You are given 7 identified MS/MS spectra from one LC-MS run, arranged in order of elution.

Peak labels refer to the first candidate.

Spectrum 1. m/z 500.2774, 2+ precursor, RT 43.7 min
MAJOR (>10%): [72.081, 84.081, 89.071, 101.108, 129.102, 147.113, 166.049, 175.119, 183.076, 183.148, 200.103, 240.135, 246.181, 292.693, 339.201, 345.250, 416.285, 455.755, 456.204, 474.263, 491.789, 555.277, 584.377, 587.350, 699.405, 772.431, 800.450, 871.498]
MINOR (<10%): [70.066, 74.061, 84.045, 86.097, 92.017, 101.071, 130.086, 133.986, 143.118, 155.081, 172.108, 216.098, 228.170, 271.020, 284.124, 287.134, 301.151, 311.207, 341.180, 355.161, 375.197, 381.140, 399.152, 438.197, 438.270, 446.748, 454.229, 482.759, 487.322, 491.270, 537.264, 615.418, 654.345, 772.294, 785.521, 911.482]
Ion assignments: 147.11 is y1 +K, 246.18 is y2 +V, 345.25 is y3 +V, 416.29 is y4 +A, 487.32 is y5 +A, 584.38 is y6 +P, 292.69 is y6^2+, 699.41 is y7 +D, 800.45 is y8 +T, 200.10 is b2 +AQ, 301.15 is b3 +T, 129.10 is y1-18, 130.09 is y1-17, 911.48 is y9-17, 455.76 is y9-18^2+, 183.08 is b2-17, 284.12 is b3-17, 399.15 is b4-17, 172.11 is a2, 491.27 is p-18^2+, 240.14 is internal-PAA, 339.20 is internal-PAAV, 355.16 is internal-DPAA, 438.27 is internal-PAAVV, 70.07 is immonium P, 72.08 is immonium V, 74.06 is immonium T, 84.05 is immonium Q-17, 84.08 is immonium K-17, 101.07 is immonium Q, 101.11 is immonium K
Candidate: AQTDPAAVVK (prob. 99%)
PTMs: none; Formula: C43H74N12O15; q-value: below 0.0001; Protein's organism: Pseudomonas aeruginosa
Likely co-fragmented peptide: KVGQLVAER (2+, m/z 500.30): 175.12 is y1, 228.17 is b2, 375.20 is y3, 474.26 is y4, 587.35 is y5, 772.43 is y7, 871.50 is y8

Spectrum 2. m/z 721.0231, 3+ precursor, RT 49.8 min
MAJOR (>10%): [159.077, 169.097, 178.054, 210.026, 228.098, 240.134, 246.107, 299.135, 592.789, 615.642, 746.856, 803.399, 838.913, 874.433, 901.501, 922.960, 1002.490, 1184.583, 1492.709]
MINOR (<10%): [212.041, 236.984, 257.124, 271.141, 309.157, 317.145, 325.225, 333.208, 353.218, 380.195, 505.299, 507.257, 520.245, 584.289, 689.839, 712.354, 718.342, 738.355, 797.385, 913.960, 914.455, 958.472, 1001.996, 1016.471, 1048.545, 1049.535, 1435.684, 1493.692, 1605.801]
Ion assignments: 505.30 is y5, 1048.55 is y10, 689.84 is y13^2+ +SQD, 1435.68 is y14 +G, 718.34 is y14^2+, 1492.71 is y15 +G, 746.86 is y15^2+, 1605.80 is y16 +L, 803.40 is y16^2+, 838.91 is y17^2+ +A, 874.43 is y18^2+ +A, 922.96 is y19^2+ +P, 958.47 is y20^2+ +A, 1002.00 is y21^2+ +S, 159.08 is b2 +SA, 246.11 is b3 +S, 317.15 is b4 +A, 309.16 is y6-17^2+, 913.96 is y19-18^2+, 914.46 is y19-17^2+, 228.10 is b3-18, 299.14 is b4-18, 169.10 is internal-AP, 240.13 is internal-APA, 353.22 is internal-PAAL, 1002.49 is y21^2+ isotope
Candidate: SASAPAALGGSQDSGNRETGTVK (prob. 99%)
PTMs: none; Formula: C86H145N29O36; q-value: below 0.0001

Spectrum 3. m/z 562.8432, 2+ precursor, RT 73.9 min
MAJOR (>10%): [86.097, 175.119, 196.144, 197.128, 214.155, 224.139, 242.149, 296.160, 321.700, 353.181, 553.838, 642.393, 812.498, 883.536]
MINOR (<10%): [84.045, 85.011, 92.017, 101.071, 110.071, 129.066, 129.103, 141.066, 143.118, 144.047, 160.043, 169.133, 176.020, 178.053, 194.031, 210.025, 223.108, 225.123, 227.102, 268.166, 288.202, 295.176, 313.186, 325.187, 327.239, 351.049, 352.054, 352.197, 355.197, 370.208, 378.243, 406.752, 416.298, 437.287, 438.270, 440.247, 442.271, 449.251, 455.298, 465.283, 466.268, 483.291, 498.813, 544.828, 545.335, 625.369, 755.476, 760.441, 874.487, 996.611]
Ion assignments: 175.12 is y1 +R, 288.20 is y2 +L, 416.30 is y3 +K, 545.34 is y4 +E, 642.39 is y5 +P, 321.70 is y5^2+, 755.48 is y6 +L, 378.24 is y6^2+, 812.50 is y7 +G, 406.75 is y7^2+, 883.54 is y8 +A, 442.27 is y8^2+, 996.61 is y9 +L, 498.81 is y9^2+, 242.15 is b2 +QL, 313.19 is b3 +A, 370.21 is b4 +G, 483.29 is b5 +L, 625.37 is y5-17, 224.14 is b2-18, 225.12 is b2-17, 295.18 is b3-18, 296.16 is b3-17, 352.20 is b4-18, 353.18 is b4-17, 465.28 is b5-18, 466.27 is b5-17, 101.07 is a1, 214.16 is a2, 455.30 is a5, 553.84 is p-18^2+, 129.07 is internal-AG, 227.10 is internal-PE, 268.17 is internal-GLP, 355.20 is internal-PEK, 84.05 is immonium E-18, 86.10 is immonium L/I
Candidate: QLAGLPEKLR (prob. 99%)
PTMs: none; Formula: C50H89N15O14; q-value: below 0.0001; Protein's organism: Pseudomonas aeruginosa

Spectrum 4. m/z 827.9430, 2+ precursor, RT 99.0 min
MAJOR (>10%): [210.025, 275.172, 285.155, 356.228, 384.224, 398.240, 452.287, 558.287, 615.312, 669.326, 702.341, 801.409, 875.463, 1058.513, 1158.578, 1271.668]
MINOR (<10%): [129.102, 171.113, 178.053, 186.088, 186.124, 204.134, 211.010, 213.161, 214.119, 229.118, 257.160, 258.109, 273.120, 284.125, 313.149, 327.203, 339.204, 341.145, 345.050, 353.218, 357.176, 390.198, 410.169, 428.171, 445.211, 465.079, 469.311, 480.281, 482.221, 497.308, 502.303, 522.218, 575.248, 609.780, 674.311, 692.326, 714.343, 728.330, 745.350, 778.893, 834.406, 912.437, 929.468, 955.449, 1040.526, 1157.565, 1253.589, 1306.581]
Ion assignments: 204.13 is y2 +GK, 502.30 is y5 +AVQ, 875.46 is y8 +PFE, 1158.58 is y11 +PGE, 1271.67 is y12 +L, 171.11 is b2 +VA, 285.16 is b3 +N, 384.22 is b4 +V, 497.31 is b5 +L, 129.10 is y1-18, 186.12 is y2-18, 480.28 is b5-17, 257.16 is a3, 356.23 is a4, 469.31 is a5, 284.13 is internal-PGE, 327.20 is internal-NVL, 398.24 is internal-ANVL, 445.21 is internal-PFEA
Candidate: VANVLPGEPFEAVQGK (prob. 90%)
PTMs: none; Formula: C75H119N19O23; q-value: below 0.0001; Protein's organism: Pseudomonas aeruginosa

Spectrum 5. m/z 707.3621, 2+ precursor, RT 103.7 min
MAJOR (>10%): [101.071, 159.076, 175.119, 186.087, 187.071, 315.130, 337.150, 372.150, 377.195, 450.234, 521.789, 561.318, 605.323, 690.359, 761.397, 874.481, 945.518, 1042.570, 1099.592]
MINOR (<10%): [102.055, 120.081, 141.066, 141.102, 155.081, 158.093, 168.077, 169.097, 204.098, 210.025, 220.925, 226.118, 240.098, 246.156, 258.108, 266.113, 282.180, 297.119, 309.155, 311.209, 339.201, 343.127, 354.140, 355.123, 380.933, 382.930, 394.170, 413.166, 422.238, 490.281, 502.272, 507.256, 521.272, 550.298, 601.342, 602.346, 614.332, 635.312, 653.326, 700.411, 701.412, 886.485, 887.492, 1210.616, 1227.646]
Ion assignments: 175.12 is y1 +R, 246.16 is y2 +A, 377.20 is y3 +M, 490.28 is y4 +L, 561.32 is y5 +A, 690.36 is y6 +E, 761.40 is y7 +A, 874.48 is y8 +L, 945.52 is y9 +A, 1042.57 is y10 +P, 521.79 is y10^2+, 1099.59 is y11 +G, 550.30 is y11^2+, 1227.65 is y12 +Q, 614.33 is y12^2+, 187.07 is b2 +GE, 315.13 is b3 +Q, 372.15 is b4 +G, 653.33 is b7 +PAL, 158.09 is y1-17, 1210.62 is y12-17, 605.32 is y12-18^2+, 297.12 is b3-18, 354.14 is b4-18, 355.12 is b4-17, 635.31 is b7-18, 159.08 is a2, 141.10 is internal-PA-28, 155.08 is internal-GP, 169.10 is internal-PA, 186.09 is internal-QG, 226.12 is internal-GPA, 240.10 is internal-EQ-18, 258.11 is internal-EQ, 282.18 is internal-PAL, 339.20 is internal-GPAL, 101.07 is immonium Q, 102.06 is immonium E
Candidate: GEQGPALAEALMAR (prob. 99%)
PTMs: none; Formula: C59H100N18O20S; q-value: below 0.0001; Protein's organism: Pseudomonas aeruginosa

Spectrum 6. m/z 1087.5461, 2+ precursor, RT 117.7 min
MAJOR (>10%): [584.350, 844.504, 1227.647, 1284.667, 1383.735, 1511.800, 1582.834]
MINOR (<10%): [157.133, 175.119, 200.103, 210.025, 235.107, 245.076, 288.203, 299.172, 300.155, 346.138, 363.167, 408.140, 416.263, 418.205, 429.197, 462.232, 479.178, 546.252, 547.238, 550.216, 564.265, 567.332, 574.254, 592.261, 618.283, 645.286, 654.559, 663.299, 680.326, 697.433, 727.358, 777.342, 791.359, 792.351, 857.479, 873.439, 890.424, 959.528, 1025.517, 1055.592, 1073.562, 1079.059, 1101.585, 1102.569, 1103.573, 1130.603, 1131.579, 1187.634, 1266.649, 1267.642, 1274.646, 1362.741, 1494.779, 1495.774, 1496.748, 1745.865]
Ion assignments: 175.12 is y1 +R, 288.20 is y2 +L, 416.26 is y3 +Q, 584.35 is y5 +PA, 697.43 is y6 +L, 844.50 is y7 +F, 959.53 is y8 +D, 1073.56 is y9 +N, 1130.60 is y10 +G, 1227.65 is y11 +P, 1284.67 is y12 +G, 1383.74 is y13 +V, 1511.80 is y14 +Q, 1582.83 is y15 +A, 300.16 is b3 +ALD, 429.20 is b4 +E, 592.26 is b5 +Y, 663.30 is b6 +A, 791.36 is b7 +Q, 890.42 is b8 +V, 1266.65 is y12-18, 1267.64 is y12-17, 1494.78 is y14-17, 574.25 is b5-18, 645.29 is b6-18, 157.13 is a2, 564.27 is a5, 200.10 is internal-AQ, 235.11 is internal-YA, 245.08 is internal-DE, 299.17 is internal-AQV, 363.17 is internal-YAQ, 408.14 is internal-DEY, 462.23 is internal-YAQV, 479.18 is internal-DEYA, 1495.77 is y14-17 isotope
Candidate: ALDEYAQVGPGNDFLPAQLR (prob. 99%)
PTMs: none; Formula: C97H148N26O31; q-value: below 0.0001; Protein's organism: Pseudomonas aeruginosa

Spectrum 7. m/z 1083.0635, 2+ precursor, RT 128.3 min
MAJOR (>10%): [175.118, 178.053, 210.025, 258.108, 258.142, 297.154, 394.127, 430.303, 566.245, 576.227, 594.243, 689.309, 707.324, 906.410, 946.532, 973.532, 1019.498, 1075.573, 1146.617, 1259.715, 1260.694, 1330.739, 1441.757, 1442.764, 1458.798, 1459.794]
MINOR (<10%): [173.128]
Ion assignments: 430.30 is y4, 946.53 is y9, 1075.57 is y10 +E, 1146.62 is y11 +A, 1259.72 is y12 +L, 1330.74 is y13 +A, 1458.80 is y14 +Q, 594.24 is b5, 707.32 is b6 +L, 906.41 is b8 +QA, 1019.50 is b9 +L, 1441.76 is y14-17, 576.23 is b5-18, 689.31 is b6-18, 173.13 is a2, 566.25 is a5, 258.11 is internal-AEG, 297.15 is internal-PAQ, 394.13 is internal-DDY, 1442.76 is y14-17 isotope, 1459.79 is y14 isotope
Candidate: SLDDYLQALAEGPAQYALVK (prob. 90%)
PTMs: none; Formula: C98H153N23O32; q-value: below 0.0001; Protein's organism: Pseudomonas aeruginosa

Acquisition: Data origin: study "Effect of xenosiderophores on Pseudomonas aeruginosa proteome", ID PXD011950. The sample was prepared from Pseudomonas aeruginosa PAO1. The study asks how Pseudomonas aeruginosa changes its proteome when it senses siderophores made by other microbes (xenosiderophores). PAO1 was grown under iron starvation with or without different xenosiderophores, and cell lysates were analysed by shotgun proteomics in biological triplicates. Cells lysed by sonication; protein precipitated with ammonium acetate in methanol, reduced, alkylated and digested with trypsin; nanoLC-MS/MS on an EASY-nLC 1000 with a Q Exactive Plus, label-free shotgun proteomics. Sample conditions: strain: PAO1; material: cell lysate; medium: iron-starvation medium. Cleavage enzyme: trypsin.